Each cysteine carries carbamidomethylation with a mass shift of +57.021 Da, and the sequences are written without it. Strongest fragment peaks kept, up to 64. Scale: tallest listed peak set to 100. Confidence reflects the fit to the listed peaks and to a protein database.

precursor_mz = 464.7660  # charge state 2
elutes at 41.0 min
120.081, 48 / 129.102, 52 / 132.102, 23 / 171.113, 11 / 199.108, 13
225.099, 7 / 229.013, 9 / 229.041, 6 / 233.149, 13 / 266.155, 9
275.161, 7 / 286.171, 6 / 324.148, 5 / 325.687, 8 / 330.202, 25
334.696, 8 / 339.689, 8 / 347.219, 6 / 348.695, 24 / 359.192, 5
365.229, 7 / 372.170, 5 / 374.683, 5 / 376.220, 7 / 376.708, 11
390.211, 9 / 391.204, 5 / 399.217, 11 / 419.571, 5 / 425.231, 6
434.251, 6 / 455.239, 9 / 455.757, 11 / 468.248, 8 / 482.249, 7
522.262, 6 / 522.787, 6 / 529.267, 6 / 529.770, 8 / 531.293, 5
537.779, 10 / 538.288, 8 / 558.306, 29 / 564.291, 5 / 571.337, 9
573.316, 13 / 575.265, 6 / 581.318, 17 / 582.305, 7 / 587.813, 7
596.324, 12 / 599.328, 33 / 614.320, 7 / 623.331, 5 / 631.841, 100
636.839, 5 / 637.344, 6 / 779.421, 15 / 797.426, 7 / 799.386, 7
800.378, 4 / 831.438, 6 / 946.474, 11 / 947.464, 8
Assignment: KVHSFPTL
How sure: 98%
Formula: C44H69N11O11; Mass error: -0.4 ppm; Intensity explained: 36%; Protein: Protein disulfide-isomerase (P4HB, P07237); Position in protein: 436-443; Protein's organism: Homo sapiens; Observed mass: 927.517 Da; Residues the ladder does not order: K1-H3, S4-F5
Interpreted peaks: y1 at 132.10, y2 at 233.15, y3 at 330.20, b3 at 365.23, b5 at 599.33, b6++ at 348.70, b7 at 797.43, b7++ at 399.22, b3-H2O at 347.22, b4-H2O at 434.25, b5-H2O at 581.32, b5-NH3 at 582.31, b6-H2O++ at 339.69, b7-H2O at 779.42, b7-H2O++ at 390.21, a5 at 571.34, precursor-H2O++ at 455.76, imm. F at 120.08

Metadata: Source organism: Homo sapiens. Recorded for this sample: material: frontal cortex; clinical group: Alzheimer's disease. Digestion protease: Lys-N. Run on Orbitrap Eclipse, fragmented with HCD.